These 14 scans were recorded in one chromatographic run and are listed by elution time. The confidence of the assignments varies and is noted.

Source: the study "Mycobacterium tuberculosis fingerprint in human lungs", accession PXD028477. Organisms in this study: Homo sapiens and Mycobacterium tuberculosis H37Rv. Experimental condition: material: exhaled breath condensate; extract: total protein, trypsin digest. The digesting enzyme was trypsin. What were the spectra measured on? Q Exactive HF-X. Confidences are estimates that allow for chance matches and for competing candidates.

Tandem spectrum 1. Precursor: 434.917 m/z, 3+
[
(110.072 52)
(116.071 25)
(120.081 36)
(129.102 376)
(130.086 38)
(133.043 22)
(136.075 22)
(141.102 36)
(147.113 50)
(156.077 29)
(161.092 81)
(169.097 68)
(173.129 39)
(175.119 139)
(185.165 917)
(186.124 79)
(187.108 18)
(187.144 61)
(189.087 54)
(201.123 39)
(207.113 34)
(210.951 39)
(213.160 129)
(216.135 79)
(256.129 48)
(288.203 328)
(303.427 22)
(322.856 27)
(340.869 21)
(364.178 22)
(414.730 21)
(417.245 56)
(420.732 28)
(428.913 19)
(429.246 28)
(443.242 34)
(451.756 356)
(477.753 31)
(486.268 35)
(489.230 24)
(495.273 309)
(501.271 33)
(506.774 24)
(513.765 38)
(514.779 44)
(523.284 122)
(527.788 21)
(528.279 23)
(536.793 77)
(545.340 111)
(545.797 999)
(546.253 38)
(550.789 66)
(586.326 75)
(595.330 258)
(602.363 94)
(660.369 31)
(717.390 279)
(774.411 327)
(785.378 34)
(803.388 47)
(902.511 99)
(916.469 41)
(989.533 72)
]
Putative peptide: LVTSKGDK[Carbamidomethyl]ELR
Certainty: 0.40
Could also be: LVTSK[Carbamidomethyl]GDKELR - 0.30
What each peak is for the first candidate: 161.09 = internal TS-CO; 173.13 = internal VT-CO; 175.12 = y1; 185.17 = a2; 186.12 = internal KG; 189.09 = internal TS; 201.12 = internal VT; 213.16 = b2; 216.14 = internal SK; 288.20 = y2; 417.25 = y3; 428.91 = p-H2O^3+; 429.25 = p-NH3^3+; 443.24 = y7-NH3^2+; 451.76 = y7^2+; 486.27 = y8-H2O^2+; 495.27 = y8^2+; 536.79 = y9-H2O^2+; 545.80 = y9^2+; 586.33 = y10-H2O^2+; 595.33 = y10^2+; 602.36 = y4; 717.39 = y5; 774.41 = y6; 902.51 = y7; 989.53 = y8

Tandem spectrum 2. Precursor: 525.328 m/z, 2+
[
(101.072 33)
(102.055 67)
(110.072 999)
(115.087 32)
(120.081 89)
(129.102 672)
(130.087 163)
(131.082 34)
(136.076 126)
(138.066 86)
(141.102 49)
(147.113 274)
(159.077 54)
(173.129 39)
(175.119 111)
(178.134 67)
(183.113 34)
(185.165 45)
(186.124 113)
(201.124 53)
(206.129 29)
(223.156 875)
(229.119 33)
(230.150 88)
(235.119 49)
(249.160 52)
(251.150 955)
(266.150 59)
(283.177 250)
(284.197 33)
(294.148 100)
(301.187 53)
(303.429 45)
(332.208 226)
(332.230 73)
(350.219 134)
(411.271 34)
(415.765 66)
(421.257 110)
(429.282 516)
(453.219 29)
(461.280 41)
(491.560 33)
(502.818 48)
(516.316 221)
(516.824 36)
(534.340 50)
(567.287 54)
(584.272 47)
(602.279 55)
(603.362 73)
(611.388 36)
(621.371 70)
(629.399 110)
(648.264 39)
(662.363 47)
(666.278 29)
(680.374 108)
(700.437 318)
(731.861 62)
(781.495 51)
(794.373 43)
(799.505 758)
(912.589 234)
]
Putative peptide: HLVALSPK[Carbamidomethyl]K
Certainty: 0.90
What each peak is: 110.07 = imm H; 129.10 = y1-H2O; 130.09 = y1-NH3; 147.11 = y1; 173.13 = internal LS-CO; 183.11 = internal LS-H2O; 201.12 = internal LS; 223.16 = a2; 251.15 = b2; 283.18 = internal PK[Carbamidomethyl]; 284.20 = internal LVA; 332.21 = b3-H2O; 332.23 = y2; 350.22 = b3; 411.27 = y3-H2O; 421.26 = b4; 429.28 = y3; 516.32 = y4; 534.34 = b5; 603.36 = b6-H2O; 611.39 = y5-H2O; 621.37 = b6; 629.40 = y5; 700.44 = y6; 781.50 = y7-H2O; 799.51 = y7; 912.59 = y8

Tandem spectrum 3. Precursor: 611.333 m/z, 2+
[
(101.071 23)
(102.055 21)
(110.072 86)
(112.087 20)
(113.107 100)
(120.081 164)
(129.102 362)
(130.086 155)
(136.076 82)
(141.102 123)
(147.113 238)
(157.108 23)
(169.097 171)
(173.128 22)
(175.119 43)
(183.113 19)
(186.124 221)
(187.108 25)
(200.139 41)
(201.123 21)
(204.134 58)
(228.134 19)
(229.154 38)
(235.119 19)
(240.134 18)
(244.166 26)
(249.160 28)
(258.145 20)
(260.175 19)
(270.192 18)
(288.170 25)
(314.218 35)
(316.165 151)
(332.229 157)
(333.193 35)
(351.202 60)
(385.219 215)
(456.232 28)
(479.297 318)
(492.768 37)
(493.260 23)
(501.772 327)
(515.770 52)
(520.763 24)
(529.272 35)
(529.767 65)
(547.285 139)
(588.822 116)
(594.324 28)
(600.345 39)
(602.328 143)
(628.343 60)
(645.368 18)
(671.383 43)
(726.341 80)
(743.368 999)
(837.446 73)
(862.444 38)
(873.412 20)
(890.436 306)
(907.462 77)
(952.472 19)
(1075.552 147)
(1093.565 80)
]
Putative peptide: RLDGSVDFK[Carbamidomethyl]K
Certainty: 0.90
What each peak is: 112.09 = imm R-NH3; 120.08 = imm F; 129.10 = y1-H2O; 130.09 = y1-NH3; 147.11 = y1; 169.10 = internal SV-H2O; 187.11 = internal SV; 270.19 = b2; 314.22 = y2-H2O; 332.23 = y2; 333.19 = internal FK[Carbamidomethyl]; 385.22 = b3; 479.30 = y3; 529.27 = b5; 529.77 = b9-NH3^2+; 547.29 = internal VDFK[Carbamidomethyl]; 594.32 = y4; 600.35 = a6; 602.33 = p-H2O^2+; 628.34 = b6; 726.34 = b7-NH3; 743.37 = b7; 837.45 = y7; 862.44 = a8; 873.41 = b8-NH3; 890.44 = b8; 952.47 = y8; 1075.55 = b9

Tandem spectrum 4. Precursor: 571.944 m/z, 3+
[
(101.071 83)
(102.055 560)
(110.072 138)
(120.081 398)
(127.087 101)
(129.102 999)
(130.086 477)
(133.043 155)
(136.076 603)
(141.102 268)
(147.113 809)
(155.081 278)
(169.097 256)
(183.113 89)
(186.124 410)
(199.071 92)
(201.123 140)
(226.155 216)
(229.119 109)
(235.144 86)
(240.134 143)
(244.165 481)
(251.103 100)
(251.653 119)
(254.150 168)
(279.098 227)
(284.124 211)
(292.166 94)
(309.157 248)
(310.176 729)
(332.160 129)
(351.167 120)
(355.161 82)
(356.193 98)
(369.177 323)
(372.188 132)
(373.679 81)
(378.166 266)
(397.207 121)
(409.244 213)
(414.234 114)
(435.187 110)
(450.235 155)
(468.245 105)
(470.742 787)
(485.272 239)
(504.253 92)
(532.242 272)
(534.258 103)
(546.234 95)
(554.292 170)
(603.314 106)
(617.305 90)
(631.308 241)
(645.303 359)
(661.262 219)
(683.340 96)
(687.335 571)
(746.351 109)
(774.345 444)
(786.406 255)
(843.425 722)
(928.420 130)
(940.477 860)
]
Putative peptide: LDK[Carbamidomethyl]AC[Carbamidomethyl]EPGVDYVYK
Certainty: 0.65
Could also be: [Carbamidomethyl]-LDKAC[Carbamidomethyl]EPGVDYVYK - 0.10
What each peak is for the first candidate: 102.06 = imm E; 127.09 = internal PG-CO; 129.10 = y1-H2O; 130.09 = y1-NH3; 133.04 = imm C(cam); 136.08 = imm Y; 147.11 = y1; 155.08 = internal PG; 201.12 = a2; 229.12 = b2; 251.10 = internal DY-CO; 254.15 = internal PGV; 279.10 = internal DY; 284.12 = internal EPG; 292.17 = y2-H2O; 310.18 = y2; 369.18 = internal PGVD; 372.19 = internal DK[Carbamidomethyl]A; 378.17 = internal VDY; 397.21 = b3-NH3; 409.24 = y3; 414.23 = b3; 435.19 = internal GVDY; 468.25 = b4-NH3; 470.74 = y8^2+; 485.27 = b4; 532.24 = internal PGVDY; 546.23 = internal K[Carbamidomethyl]AC[Carbamidomethyl]E; 617.31 = a5; 631.31 = internal PGVDYV; 645.30 = b5; 687.34 = y5; 746.35 = a6; 774.35 = b6; 786.41 = y6; 843.43 = y7; 928.42 = b8; 940.48 = y8

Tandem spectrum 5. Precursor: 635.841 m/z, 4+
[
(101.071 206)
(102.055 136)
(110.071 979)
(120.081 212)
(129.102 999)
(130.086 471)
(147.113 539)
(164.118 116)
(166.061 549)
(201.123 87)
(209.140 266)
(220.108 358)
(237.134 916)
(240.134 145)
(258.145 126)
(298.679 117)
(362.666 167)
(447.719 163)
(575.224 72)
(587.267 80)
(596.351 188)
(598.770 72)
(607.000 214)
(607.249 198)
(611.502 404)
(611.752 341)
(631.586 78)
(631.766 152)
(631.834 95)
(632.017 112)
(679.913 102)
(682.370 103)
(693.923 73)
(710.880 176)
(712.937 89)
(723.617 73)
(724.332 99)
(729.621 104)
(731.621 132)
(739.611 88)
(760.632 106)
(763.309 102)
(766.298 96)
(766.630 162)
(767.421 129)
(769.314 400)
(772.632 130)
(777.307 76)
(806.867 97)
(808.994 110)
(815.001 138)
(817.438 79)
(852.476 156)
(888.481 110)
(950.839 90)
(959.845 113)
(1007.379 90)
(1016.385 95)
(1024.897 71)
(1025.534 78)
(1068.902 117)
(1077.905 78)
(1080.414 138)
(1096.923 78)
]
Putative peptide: KAEEEHLGILGPQLHADVGDK[Carbamidomethyl]VK
Certainty: 0.60
What each peak is: 101.07 = imm Q; 102.06 = imm E; 110.07 = imm H; 129.10 = y1-H2O; 130.09 = y1-NH3; 147.11 = y1; 362.67 = b6^2+; 447.72 = b8^2+; 587.27 = b5; 631.59 = p-NH3^4+; 631.83 = p-NH3^4+ isotope; 682.37 = y12^2+; 710.88 = y13^2+; 724.33 = b6; 767.42 = y14^2+; 817.44 = y7; 852.48 = y16^2+; 888.48 = y8; 1025.53 = y9

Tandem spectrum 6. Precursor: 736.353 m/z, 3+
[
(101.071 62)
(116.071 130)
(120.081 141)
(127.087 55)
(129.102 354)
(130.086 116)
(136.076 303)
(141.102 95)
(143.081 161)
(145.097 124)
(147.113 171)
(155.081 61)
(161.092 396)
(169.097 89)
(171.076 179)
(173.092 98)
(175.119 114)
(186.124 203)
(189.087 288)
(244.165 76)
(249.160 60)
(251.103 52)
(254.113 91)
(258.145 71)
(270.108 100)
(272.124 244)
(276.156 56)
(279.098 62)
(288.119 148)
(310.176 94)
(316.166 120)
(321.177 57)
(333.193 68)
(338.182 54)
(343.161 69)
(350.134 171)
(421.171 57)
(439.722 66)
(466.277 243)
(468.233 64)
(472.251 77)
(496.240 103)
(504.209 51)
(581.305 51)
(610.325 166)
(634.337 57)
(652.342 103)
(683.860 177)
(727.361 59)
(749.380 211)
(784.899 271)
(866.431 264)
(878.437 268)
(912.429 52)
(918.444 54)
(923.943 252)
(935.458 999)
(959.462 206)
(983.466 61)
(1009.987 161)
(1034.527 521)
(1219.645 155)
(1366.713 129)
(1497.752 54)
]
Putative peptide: TSTADYAMFK[Carbamidomethyl]VGPEADKYR
Certainty: 0.90
What each peak is: 120.08 = imm F; 127.09 = internal GP-CO; 136.08 = imm Y; 145.10 = internal TA-CO; 155.08 = internal GP; 161.09 = a2; 171.08 = b2-H2O; 173.09 = internal TA; 175.12 = y1; 189.09 = b2; 251.10 = internal DY-CO; 270.11 = internal TAD-H2O; 272.12 = b3-H2O; 279.10 = internal DY; 288.12 = internal TAD; 333.19 = internal FK[Carbamidomethyl]; 338.18 = y2; 343.16 = b4-H2O; 350.13 = internal ADY; 421.17 = internal ADYA; 439.72 = y7^2+; 466.28 = y3; 468.23 = y8^2+; 581.31 = y4; 610.33 = y10^2+; 634.34 = y5-H2O; 652.34 = y5; 683.86 = y11^2+; 749.38 = y12^2+; 784.90 = y13^2+; 866.43 = y14^2+; 878.44 = y7; 923.94 = y15^2+; 935.46 = y8; 959.46 = y16^2+; 1009.99 = y17^2+; 1034.53 = y9; 1219.65 = y10; 1366.71 = y11; 1497.75 = y12

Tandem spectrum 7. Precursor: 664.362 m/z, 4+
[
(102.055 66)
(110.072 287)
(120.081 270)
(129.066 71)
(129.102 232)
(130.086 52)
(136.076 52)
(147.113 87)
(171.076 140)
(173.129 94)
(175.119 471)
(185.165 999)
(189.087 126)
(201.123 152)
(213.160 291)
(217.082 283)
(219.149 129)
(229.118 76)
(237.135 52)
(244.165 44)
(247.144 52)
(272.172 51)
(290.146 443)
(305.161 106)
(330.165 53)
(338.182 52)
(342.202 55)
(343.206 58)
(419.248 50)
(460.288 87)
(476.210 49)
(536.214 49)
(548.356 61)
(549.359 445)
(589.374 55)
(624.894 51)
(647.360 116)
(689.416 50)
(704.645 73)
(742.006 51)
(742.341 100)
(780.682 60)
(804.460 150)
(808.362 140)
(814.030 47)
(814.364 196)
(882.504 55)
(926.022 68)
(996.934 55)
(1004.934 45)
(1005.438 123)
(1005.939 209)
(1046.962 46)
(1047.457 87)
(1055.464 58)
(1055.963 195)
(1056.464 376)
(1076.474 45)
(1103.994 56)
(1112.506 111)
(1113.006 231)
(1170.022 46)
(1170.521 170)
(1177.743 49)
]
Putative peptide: VFSNGADLSGVTEEAPLK[Carbamidomethyl]LSKAVHK
Certainty: 0.15
Could also be: VFSNGADLSGVTEEAPLKLSK[Carbamidomethyl]AVHK - 0.15
What each peak is for the first candidate: 102.06 = imm E; 110.07 = imm H; 120.08 = imm F; 129.10 = y1-H2O; 130.09 = y1-NH3; 147.11 = y1; 219.15 = a2; 247.14 = b2; 589.37 = y10^2+; 624.89 = y11^2+; 689.42 = y12^2+; 804.46 = y14^2+; 882.50 = y16^2+; 926.02 = y17^2+; 1177.74 = y10

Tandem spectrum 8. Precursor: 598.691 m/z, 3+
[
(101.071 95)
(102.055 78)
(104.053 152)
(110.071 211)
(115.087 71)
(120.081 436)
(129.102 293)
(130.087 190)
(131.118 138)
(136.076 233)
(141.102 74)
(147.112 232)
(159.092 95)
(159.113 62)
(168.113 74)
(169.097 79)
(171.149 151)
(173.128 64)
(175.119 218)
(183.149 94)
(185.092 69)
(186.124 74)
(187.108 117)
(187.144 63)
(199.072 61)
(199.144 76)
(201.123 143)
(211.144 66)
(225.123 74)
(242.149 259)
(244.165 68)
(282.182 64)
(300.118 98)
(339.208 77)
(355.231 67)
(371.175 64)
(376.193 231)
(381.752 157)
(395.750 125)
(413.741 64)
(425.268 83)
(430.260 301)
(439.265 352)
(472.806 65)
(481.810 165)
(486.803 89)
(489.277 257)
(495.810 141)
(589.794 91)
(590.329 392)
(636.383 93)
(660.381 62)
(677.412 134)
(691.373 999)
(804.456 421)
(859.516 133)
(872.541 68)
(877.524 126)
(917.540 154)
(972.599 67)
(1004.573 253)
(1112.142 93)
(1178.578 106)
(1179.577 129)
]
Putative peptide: LQLK[Carbamidomethyl]HLSLLTTLSNR
Certainty: 0.60
Could also be: LQLKH[Carbamidomethyl]LSLLTTLSNR - 0.15
What each peak is for the first candidate: 101.07 = imm Q; 110.07 = imm H; 173.13 = internal LS-CO; 175.12 = y1; 201.12 = internal LS; 225.12 = b2-NH3; 242.15 = b2; 339.21 = b5^2+; 355.23 = b3; 376.19 = y3; 395.75 = b6^2+; 430.26 = b7-H2O^2+; 439.27 = b7^2+; 486.80 = b8-H2O^2+; 489.28 = y4; 495.81 = b8^2+; 590.33 = y5; 660.38 = b5-NH3; 677.41 = b5; 691.37 = y6; 804.46 = y7; 859.52 = b7-H2O; 877.52 = b7; 917.54 = y8; 972.60 = b8-H2O; 1004.57 = y9

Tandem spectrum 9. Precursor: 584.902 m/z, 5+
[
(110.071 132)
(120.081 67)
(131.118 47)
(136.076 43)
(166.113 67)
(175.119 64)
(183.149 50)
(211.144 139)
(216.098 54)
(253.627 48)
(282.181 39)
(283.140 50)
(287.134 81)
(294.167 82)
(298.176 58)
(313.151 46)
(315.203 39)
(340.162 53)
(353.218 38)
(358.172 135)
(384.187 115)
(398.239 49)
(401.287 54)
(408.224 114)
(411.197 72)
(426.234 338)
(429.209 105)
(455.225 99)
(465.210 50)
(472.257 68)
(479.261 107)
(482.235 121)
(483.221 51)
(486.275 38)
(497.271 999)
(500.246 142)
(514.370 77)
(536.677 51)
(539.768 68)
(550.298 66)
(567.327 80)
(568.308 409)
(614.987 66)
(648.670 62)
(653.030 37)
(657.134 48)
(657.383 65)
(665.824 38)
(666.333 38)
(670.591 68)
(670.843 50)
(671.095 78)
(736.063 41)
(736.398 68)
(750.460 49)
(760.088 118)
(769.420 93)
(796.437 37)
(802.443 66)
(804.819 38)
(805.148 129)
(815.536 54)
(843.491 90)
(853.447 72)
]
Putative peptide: LQHLENELTHDIITK[Carbamidomethyl]FLENEDRR
Certainty: 0.35
What each peak is: 110.07 = imm H; 120.08 = imm F; 166.11 = y2^2+; 175.12 = y1; 536.68 = y21^5+; 539.77 = y8^2+; 648.67 = y15^3+; 665.82 = b11^2+; 853.45 = y13^2+

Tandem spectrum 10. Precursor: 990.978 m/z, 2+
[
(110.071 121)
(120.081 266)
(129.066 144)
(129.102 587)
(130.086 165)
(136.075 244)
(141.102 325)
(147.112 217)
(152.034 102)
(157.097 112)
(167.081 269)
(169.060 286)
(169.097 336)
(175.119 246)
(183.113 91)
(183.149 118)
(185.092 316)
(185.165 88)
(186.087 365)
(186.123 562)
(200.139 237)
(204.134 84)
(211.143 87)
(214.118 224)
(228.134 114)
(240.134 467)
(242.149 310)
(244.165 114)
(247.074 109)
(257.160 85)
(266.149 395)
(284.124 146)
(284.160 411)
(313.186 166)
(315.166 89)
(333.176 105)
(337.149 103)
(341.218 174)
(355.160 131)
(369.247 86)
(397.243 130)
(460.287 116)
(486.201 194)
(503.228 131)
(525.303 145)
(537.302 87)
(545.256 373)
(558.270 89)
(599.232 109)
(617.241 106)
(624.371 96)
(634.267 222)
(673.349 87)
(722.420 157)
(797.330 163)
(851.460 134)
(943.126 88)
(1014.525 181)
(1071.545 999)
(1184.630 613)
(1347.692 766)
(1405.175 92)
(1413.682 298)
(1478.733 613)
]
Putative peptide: MDAK[Carbamidomethyl]MYLGYEYVTAIR
Certainty: 0.70
What each peak is: 136.08 = imm Y; 175.12 = y1; 247.07 = b2; 460.29 = y4; 486.20 = b4-NH3; 503.23 = b4; 617.24 = b5-NH3; 634.27 = b5; 722.42 = y6; 797.33 = b6; 851.46 = y7; 1014.53 = y8; 1071.55 = y9; 1184.63 = y10; 1347.69 = y11; 1478.73 = y12

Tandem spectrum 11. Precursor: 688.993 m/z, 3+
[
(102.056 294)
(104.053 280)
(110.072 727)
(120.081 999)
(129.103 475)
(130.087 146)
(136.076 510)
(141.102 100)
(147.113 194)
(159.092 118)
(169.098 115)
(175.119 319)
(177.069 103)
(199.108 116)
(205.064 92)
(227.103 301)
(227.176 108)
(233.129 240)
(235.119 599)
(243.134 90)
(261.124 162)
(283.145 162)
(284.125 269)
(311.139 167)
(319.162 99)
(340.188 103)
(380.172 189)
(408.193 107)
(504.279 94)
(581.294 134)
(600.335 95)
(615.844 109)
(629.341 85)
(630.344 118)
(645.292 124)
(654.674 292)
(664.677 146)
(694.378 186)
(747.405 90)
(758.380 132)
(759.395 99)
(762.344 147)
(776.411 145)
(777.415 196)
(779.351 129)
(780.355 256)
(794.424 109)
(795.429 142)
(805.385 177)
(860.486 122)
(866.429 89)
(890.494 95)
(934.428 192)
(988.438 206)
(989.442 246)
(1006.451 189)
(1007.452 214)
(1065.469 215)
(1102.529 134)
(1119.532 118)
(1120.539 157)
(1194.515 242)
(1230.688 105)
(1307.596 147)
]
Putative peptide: M[Oxidation]GPTELLIEMEDWK[Carbamidomethyl]GDK
Certainty: 0.70
What each peak is: 102.06 = imm E; 104.05 = imm M; 129.10 = y1-H2O; 130.09 = y1-NH3; 147.11 = y1; 159.09 = imm W; 177.07 = a2; 205.06 = b2; 319.16 = y3; 504.28 = y4; 581.29 = b6-CH4SO; 645.29 = b6; 694.38 = b7-CH4SO; 758.38 = b7; 805.39 = y6; 934.43 = y7; 1065.47 = y8; 1194.52 = y9; 1307.60 = y10

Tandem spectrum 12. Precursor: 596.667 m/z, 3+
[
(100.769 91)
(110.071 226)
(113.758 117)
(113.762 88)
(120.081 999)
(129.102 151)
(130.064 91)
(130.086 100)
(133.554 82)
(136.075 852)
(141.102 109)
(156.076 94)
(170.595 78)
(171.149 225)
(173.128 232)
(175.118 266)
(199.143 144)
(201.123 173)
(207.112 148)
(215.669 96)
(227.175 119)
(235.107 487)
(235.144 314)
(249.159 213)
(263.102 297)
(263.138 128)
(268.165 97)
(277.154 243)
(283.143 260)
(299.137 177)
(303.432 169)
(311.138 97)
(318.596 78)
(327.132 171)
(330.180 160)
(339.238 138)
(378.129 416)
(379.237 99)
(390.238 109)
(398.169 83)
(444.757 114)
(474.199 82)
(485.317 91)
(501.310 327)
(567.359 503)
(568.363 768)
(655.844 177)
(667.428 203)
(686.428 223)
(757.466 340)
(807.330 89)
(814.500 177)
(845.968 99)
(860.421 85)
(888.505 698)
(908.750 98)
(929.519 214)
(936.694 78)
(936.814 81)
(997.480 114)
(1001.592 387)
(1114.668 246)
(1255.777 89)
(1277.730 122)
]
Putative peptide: LSFYYLIMAK[Carbamidomethyl]GGIVR
Certainty: 0.75
What each peak is: 120.08 = imm F; 136.08 = imm Y; 173.13 = a2; 175.12 = y1; 201.12 = b2; 330.18 = b3-H2O; 379.24 = y7^2+; 390.24 = internal YLI; 398.17 = internal SFY; 444.76 = y8^2+; 474.20 = internal FYY; 501.31 = y5; 686.43 = y6; 757.47 = y7; 888.51 = y8; 1001.59 = y9; 1114.67 = y10; 1277.73 = y11

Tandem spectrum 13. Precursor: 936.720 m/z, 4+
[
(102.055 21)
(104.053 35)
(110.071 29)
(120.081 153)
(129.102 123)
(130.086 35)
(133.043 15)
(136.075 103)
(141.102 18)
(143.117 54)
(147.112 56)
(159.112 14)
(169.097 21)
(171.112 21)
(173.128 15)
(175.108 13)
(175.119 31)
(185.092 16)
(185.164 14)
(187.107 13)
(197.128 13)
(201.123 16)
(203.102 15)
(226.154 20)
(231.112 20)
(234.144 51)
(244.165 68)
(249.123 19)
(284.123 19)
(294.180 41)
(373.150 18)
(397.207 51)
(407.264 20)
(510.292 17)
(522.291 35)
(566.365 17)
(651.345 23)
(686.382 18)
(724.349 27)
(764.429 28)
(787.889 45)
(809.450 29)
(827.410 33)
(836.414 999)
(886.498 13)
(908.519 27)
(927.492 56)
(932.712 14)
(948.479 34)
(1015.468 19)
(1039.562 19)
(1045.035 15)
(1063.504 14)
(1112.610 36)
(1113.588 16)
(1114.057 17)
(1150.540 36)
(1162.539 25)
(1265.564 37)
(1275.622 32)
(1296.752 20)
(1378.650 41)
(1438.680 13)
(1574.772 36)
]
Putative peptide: LVRPEVDVMC[Carbamidomethyl]TAFHDNEETFLKK[Carbamidomethyl]YLYEIAR
Certainty: 0.35
What each peak is: 102.06 = imm E; 104.05 = imm M; 110.07 = imm H; 120.08 = imm F; 133.04 = imm C(cam); 136.08 = imm Y; 175.12 = y1; 185.16 = a2; 651.35 = y5; 764.43 = y6; 809.45 = b7; 908.52 = b8; 927.49 = y7; 1039.56 = b9; 1045.04 = y16^2+; 1112.61 = y8

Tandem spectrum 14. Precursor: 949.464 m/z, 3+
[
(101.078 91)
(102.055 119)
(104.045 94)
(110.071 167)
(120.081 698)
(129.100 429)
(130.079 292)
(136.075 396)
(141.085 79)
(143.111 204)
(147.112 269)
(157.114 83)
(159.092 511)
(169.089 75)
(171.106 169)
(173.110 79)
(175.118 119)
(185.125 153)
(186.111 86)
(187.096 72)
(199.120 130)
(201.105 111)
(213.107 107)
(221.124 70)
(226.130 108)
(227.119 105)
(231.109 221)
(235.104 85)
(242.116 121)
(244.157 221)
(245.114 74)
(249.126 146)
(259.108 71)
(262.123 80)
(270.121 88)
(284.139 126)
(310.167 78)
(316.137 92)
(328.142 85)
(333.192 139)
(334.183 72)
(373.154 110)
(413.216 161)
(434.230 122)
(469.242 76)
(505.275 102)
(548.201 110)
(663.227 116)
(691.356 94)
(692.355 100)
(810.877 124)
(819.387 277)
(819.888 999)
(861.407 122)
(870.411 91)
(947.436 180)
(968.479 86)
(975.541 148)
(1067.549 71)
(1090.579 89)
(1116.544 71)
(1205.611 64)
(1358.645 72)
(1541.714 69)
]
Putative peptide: SM[Oxidation]GGKEDLIWELLNQAQEHFGK[Carbamidomethyl]DK
Certainty: 0.25
Could also be: SM[Oxidation]GGKEDLIWELLNQAQEH[Carbamidomethyl]FGKDK - 0.05
What each peak is for the first candidate: 102.06 = imm E; 110.07 = imm H; 120.08 = imm F; 147.11 = y1; 159.09 = imm W; 245.11 = y2-NH3; 413.22 = b5-CH4SO; 947.44 = b9; 1116.54 = y9; 1358.65 = y11